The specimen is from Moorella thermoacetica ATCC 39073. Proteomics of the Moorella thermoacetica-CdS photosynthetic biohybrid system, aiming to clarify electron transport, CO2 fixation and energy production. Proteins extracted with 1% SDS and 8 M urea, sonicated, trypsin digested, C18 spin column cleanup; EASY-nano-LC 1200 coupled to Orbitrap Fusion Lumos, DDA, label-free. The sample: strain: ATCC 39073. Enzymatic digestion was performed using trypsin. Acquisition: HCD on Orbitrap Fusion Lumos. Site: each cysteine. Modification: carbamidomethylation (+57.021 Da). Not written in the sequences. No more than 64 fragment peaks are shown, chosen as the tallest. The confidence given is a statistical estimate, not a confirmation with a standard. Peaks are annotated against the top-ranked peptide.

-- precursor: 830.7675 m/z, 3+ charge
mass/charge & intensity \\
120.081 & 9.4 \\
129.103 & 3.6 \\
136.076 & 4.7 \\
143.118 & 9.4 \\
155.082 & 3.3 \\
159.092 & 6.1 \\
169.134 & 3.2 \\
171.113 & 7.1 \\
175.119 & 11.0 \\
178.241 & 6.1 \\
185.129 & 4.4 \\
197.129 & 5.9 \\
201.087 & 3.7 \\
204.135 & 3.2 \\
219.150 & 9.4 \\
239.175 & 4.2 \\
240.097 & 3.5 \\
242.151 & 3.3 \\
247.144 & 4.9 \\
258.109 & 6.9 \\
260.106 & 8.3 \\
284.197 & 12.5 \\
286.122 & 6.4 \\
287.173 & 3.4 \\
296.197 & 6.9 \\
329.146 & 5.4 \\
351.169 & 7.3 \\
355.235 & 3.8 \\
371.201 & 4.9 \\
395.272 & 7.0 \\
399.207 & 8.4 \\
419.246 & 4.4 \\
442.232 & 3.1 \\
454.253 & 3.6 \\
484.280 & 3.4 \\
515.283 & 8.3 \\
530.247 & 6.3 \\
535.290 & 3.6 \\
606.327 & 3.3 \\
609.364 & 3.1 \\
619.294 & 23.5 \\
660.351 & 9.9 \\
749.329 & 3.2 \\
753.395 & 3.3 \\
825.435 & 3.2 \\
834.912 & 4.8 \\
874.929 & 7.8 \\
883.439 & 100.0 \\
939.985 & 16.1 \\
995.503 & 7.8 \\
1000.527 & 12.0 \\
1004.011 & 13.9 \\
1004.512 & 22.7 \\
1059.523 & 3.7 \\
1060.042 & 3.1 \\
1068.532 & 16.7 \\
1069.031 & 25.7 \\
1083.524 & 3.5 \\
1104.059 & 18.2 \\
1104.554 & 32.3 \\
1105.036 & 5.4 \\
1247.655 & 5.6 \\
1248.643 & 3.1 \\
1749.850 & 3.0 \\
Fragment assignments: imm. Y 136.076; a2 143.118; int PG 155.082; b2 171.113; y1 175.119; int LA 185.129; int AE 201.087; int EQ-H2O 240.097; int QI 242.151; int EQ 258.109; b3 284.197; int AEQ 329.146; b4 355.235; y3 419.246; int LAEQ 442.232; b5 484.280; y10++ 660.351; y13++ 834.912; y14-NH3++ 874.929; y14++ 883.439; y15++ 939.985; y16-NH3++ 995.503; y8 1000.527; y16++ 1004.011; y16++ isotope 1004.512; y17-H2O++ 1059.523; y17++ 1068.532; y17++ isotope 1069.031; y18++ 1104.059; y18++ isotope 1104.554
Proposed peptides:
- GLLAEQIPGYEYRPQQVEMLR (confidence 0.99)
Chemical formula: C111H176N30O33S | Error: +2.8 ppm | Share of listed intensity explained: 66% | Protein: 3'-5' exonuclease DinG (dinG, Q2RJC1) | Taxon: Moorella thermoacetica | Observed mass: 2489.281 Da | Order not shown by the fragments: G1-L2, G9-E11, Y12-R13, P14-E18, M19-L20